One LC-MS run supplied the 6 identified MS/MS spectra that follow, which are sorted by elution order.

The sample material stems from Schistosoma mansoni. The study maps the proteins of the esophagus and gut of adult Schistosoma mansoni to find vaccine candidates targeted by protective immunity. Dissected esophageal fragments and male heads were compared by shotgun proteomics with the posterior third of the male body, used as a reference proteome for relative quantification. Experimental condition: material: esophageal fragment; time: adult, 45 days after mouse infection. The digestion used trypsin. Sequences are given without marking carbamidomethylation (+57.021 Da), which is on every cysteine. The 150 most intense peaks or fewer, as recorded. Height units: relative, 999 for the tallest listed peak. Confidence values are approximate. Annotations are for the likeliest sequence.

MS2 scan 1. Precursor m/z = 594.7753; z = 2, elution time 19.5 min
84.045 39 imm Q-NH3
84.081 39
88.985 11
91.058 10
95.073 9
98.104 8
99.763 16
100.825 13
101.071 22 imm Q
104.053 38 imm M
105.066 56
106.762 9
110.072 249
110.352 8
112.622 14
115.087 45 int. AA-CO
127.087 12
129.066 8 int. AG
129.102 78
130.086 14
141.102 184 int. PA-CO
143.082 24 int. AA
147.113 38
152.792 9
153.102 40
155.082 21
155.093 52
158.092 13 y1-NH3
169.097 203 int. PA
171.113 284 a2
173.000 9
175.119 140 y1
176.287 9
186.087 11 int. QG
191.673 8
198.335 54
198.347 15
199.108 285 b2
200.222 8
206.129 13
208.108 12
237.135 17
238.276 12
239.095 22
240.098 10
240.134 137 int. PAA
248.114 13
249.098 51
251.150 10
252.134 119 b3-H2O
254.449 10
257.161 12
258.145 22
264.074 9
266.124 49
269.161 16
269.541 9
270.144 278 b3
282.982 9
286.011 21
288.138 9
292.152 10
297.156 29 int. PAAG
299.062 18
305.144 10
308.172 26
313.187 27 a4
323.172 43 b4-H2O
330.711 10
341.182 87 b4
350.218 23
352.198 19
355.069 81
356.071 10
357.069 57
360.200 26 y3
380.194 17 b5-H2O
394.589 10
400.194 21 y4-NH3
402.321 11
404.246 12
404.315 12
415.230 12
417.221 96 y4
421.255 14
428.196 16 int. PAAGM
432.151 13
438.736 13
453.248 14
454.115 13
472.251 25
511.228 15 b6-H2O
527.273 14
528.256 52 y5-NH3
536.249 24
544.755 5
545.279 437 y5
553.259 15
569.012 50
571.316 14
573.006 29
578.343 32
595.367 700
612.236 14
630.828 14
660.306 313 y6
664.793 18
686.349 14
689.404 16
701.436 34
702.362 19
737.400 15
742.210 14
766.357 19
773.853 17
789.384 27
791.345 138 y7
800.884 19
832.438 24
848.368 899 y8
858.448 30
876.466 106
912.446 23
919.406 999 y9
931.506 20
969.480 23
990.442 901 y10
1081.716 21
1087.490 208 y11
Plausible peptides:
1. TPAAGMDQGGQR	0.99
Mass error: +0.6 ppm; Explained intensity: 68%; Backbone bonds with an ion: 10 of 11; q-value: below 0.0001; Protein's organism: Schistosoma mansoni; Neutral mass: 1187.536 Da

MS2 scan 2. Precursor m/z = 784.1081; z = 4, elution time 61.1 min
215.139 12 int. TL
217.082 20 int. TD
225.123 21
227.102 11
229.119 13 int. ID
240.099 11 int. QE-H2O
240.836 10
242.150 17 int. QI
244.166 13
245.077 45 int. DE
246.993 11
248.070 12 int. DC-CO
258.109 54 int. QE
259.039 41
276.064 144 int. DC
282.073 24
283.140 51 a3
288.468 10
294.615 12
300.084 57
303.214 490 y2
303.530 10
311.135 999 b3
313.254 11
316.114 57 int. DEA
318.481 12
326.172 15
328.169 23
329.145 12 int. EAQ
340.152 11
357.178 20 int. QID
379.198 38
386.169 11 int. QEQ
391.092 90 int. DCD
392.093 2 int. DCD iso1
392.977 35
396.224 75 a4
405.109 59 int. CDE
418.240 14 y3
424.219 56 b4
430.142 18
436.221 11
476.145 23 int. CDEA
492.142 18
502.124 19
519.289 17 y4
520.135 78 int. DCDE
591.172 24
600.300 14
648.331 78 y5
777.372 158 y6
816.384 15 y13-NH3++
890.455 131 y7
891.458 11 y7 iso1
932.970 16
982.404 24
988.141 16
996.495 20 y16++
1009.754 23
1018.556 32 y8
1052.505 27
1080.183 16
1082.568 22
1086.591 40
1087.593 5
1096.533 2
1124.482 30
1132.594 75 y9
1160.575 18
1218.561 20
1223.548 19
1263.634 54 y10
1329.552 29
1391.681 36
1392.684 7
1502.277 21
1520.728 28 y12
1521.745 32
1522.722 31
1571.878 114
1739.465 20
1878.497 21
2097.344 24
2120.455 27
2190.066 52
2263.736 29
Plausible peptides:
1. [Gln->pyro-Glu]-QAQIDCDEAQETLQEQMNKLEETDKR	0.99
Mass error: +1.8 ppm; Explained intensity: 72%; Backbone bonds with an ion: 13 of 25; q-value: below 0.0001; Neutral mass: 3132.403 Da

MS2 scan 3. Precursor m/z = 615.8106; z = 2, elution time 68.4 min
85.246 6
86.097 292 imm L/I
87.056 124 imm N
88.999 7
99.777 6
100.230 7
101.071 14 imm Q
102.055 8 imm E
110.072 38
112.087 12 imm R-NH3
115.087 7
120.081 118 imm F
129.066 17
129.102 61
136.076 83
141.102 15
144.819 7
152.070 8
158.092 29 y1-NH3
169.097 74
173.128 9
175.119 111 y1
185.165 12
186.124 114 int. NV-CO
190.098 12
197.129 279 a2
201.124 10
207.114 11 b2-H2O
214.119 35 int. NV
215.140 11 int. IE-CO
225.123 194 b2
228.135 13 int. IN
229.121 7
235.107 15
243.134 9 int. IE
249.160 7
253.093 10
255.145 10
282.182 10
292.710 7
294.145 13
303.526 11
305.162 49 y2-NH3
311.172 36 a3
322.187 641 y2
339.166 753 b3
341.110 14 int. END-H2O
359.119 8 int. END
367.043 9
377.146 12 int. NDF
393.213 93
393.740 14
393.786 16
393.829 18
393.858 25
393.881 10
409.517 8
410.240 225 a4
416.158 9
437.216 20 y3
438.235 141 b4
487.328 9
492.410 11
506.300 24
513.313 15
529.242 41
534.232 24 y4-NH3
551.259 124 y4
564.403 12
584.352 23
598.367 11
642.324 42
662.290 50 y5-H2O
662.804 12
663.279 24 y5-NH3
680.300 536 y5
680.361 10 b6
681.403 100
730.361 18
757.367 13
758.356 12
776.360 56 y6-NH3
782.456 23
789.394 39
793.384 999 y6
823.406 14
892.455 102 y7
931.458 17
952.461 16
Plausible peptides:
1. [Gln->pyro-Glu]-QINVIENDFR	0.99
Mass error: +2.1 ppm; Explained intensity: 82%; Backbone bonds with an ion: 8 of 9; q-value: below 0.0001; Protein's organism: Schistosoma mansoni; Neutral mass: 1229.607 Da
Apparently also in the isolation window: HDYLIFYITPAIQPR [z=3] - b2 253.093, b3 416.158, y4 513.313, b4 529.242, y5 584.352, b5 642.324, y6 681.403, y7 782.456, b6 789.394, b7 952.461

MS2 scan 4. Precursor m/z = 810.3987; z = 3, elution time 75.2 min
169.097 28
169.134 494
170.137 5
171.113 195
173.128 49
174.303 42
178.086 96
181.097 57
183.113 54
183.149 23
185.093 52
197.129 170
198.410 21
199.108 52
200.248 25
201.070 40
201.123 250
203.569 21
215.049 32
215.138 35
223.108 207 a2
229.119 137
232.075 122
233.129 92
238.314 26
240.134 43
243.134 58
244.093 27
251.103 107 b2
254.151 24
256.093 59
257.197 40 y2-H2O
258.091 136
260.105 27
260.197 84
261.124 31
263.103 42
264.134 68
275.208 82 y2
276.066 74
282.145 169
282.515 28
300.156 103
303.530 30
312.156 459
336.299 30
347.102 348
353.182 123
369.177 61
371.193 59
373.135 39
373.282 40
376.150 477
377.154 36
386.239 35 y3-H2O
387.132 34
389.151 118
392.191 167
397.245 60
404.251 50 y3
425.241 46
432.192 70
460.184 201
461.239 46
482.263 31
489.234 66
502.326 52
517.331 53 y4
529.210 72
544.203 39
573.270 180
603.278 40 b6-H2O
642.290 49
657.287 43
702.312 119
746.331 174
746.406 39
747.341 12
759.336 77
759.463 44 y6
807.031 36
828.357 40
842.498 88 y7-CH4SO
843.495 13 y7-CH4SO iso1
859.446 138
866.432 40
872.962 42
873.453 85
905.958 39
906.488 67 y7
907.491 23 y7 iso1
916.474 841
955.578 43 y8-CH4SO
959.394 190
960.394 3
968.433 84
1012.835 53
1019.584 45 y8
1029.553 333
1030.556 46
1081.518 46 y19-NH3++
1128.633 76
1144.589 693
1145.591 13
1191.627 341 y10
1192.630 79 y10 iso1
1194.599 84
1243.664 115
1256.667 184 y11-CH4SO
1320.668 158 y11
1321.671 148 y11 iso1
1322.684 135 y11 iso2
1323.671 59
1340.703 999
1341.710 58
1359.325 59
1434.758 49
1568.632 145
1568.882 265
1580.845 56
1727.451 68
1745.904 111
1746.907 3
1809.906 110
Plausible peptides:
1. YSPTTAPYDIEGDIM[Oxidation]ELLEKK	0.90
Mass error: +1.0 ppm; Explained intensity: 15%; Backbone bonds with an ion: 9 of 20; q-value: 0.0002; Neutral mass: 2428.174 Da

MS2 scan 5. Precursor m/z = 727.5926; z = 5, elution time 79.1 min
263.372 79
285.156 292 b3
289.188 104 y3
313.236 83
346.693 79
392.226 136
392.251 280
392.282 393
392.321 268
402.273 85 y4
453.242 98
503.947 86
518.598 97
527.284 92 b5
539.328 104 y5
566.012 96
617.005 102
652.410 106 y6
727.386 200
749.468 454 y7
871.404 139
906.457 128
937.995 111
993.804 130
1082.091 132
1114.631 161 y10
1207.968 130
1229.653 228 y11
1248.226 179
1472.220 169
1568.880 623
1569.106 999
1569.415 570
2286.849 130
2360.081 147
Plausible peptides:
1. IGNLELVTLLLEHAANVQCSTKDTYTPLHLAAK	0.90
Mass error: +0.8 ppm; Explained intensity: 23%; Backbone bonds with an ion: 9 of 32; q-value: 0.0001; Neutral mass: 3632.927 Da

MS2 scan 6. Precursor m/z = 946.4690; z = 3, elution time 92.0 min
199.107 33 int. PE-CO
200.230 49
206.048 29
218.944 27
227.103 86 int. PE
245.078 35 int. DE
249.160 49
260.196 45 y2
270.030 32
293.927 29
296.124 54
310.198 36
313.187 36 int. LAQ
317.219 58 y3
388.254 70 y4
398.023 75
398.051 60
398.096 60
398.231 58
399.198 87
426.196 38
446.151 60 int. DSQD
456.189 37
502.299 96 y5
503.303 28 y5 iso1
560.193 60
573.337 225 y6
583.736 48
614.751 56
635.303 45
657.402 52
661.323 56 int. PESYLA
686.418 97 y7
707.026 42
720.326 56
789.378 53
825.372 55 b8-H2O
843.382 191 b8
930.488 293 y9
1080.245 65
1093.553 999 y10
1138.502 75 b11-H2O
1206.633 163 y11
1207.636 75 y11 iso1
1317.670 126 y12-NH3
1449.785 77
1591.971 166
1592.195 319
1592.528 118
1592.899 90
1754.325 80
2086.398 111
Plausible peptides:
1. GINDSQDLPESYLAQIYDEIANAGIK	0.90
Mass error: +3.0 ppm; Explained intensity: 57%; Backbone bonds with an ion: 10 of 25; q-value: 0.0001; Protein's organism: Schistosoma mansoni; Neutral mass: 2836.385 Da